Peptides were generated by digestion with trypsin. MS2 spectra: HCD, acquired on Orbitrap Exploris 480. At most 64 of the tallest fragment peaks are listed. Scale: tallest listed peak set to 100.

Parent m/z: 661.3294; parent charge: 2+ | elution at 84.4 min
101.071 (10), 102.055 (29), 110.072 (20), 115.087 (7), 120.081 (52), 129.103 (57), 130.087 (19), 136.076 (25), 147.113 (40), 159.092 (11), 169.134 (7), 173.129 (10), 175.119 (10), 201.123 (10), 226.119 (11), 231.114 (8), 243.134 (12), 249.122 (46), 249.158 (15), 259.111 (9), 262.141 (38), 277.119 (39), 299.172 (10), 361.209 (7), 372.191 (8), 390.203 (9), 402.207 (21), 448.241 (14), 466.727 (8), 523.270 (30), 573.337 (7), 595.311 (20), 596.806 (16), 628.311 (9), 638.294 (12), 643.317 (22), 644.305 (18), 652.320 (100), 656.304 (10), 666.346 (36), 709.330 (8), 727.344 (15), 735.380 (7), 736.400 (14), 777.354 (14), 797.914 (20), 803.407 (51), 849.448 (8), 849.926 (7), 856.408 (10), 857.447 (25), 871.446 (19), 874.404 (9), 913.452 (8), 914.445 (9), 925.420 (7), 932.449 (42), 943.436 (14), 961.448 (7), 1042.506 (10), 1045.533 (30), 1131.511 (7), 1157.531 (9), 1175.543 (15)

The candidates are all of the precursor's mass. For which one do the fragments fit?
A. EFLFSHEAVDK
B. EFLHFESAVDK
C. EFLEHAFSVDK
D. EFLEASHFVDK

(C)

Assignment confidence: 0.99
Matched peaks: a1 102.055, Imm-H 110.072, Imm-F 120.081, y1-H2O 129.103, y1-NH3 130.087, y1 147.113, LE internal 243.134, a2 249.122, b2-H2O 259.111, y2 262.141, b2 277.119, y3 361.209, b3-H2O 372.191, b3 390.203, y7++ 402.207, y4 448.241, y8++ 466.727, y9++ 523.270, y5 595.311, y10++ 596.806, a5 628.311, b5-H2O 638.294, precursor-H2O++ 652.320, b5 656.304, y6 666.346, b6-H2O 709.330, b6 727.344, y7 803.407, b7-H2O 856.408, b7 874.404, y8-H2O 914.445, y8 932.449, b8-H2O 943.436, b8 961.448, b9-H2O 1042.506, y9 1045.533, b10-H2O 1157.531, b10 1175.543